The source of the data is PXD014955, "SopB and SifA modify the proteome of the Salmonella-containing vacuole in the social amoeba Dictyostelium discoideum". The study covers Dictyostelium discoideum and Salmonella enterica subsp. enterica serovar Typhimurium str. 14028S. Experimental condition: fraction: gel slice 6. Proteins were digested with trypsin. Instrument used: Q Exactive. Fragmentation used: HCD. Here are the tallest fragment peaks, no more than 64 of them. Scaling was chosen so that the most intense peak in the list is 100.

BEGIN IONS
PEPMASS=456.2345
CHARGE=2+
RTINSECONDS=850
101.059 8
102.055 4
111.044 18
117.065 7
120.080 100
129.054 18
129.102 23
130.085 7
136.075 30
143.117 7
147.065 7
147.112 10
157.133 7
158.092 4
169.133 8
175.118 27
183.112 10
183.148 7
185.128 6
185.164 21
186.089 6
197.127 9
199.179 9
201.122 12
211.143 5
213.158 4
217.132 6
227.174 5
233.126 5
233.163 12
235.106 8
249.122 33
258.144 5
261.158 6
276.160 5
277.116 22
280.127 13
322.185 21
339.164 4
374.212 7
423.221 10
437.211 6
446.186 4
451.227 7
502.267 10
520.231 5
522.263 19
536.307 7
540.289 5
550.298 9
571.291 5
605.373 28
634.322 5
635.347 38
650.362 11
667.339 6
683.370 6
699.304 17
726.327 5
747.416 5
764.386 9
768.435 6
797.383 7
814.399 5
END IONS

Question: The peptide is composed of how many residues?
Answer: Number of residues: 7.

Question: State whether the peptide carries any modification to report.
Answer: No, there is none to report.

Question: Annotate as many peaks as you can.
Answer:
mz,ion
102.055,E immonium
120.080,F immonium
158.092,y1-NH3
175.118,y1
249.122,a2
277.116,b2
451.227,y3
522.263,y4
635.347,y5
764.386,y6

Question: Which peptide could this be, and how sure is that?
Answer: FELAFER
How sure: strong

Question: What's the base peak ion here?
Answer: The ion observed at m/z 120.080 is F immonium. It represents the immonium ion of phenylalanine.